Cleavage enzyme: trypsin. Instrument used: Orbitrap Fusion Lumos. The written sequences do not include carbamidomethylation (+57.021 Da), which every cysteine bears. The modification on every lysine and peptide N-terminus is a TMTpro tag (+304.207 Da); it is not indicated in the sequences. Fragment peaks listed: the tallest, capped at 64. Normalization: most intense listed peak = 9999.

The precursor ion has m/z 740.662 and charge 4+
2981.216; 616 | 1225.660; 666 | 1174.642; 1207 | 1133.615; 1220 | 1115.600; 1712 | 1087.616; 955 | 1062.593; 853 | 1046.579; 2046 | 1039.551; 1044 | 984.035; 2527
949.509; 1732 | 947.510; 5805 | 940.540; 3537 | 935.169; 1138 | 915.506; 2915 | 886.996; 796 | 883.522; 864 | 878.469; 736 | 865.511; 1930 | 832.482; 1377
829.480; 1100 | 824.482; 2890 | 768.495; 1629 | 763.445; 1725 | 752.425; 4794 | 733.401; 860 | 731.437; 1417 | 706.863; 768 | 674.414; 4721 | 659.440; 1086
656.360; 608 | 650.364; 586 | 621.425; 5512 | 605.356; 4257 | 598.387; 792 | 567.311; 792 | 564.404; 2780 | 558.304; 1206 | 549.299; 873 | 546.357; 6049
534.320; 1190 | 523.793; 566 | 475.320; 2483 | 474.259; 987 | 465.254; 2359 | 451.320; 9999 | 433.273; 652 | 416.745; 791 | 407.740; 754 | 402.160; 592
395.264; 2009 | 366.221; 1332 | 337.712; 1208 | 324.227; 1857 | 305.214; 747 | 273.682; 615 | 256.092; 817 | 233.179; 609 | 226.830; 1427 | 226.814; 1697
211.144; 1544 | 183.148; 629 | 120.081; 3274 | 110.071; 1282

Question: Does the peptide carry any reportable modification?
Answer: No modification to report.

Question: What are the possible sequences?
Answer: ASAAFIQHGDKYLADIYQLAR, near certain

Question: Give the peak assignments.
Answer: 110.071 -> immonium H, 120.081 -> immonium F, 305.214 -> cleaved tag, 534.320 -> b3, 605.356 -> b4, 650.364 -> y5, 656.360 -> y14^3, 752.425 -> b5, 763.445 -> y6, 824.482 -> internal DKYL, 829.480 -> y11^2, 865.511 -> b6, 878.469 -> y7, 886.996 -> y12^2, 915.506 -> y13^2, 949.509 -> y8, 984.035 -> y14^2, 1039.551 -> y15-17^2, 1062.593 -> y9, 1225.660 -> y10

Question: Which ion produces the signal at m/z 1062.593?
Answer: For m/z 1062.593, the assignment is y9: the last 9 residues (LADIYQLAR), charge 1+.

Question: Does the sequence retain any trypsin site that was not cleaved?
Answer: 1 found, after K11.

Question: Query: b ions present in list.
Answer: b3, b4, b5 and b6.